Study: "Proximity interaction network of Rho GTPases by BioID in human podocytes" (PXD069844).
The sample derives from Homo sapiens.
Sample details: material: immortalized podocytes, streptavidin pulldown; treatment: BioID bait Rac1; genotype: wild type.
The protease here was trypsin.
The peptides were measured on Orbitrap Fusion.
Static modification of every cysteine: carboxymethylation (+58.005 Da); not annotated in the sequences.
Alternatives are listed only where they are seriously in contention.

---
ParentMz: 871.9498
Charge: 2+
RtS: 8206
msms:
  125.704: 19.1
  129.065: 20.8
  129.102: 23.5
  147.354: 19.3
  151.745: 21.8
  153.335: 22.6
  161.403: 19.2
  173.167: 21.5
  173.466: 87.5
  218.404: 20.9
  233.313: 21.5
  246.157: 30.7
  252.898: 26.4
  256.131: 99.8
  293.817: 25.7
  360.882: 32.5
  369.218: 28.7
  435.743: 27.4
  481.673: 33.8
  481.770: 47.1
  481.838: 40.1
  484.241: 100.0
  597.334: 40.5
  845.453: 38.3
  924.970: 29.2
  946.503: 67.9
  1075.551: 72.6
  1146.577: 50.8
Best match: [Formyl]-VQLDLAETDLSQGVAR - probable
Mods: formylation on the N-terminus | Monoisotopic mass: 1741.8846 Da | Error: +0.2 ppm | Explained intensity: 49% | Cleavages seen: 8 of 15 | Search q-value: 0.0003 | Protein match: Extended synaptotagmin-1 (ESYT1, Q9BSJ8) | Residues: 1076-1091 | Observed mass: 1741.885 Da | Order not fixed by the main ion series: V1-Q2, D9-V14, A15-R16
Interpreted peaks: 246.16 = y2 +AR, 845.45 = y8, 946.50 = y9 +T, 1075.55 = y10 +E, 1146.58 = y11 +A, 256.13 = b2 +[Formyl]-VQ, 369.22 = b3 +L, 484.24 = b4 +D, 597.33 = b5 +L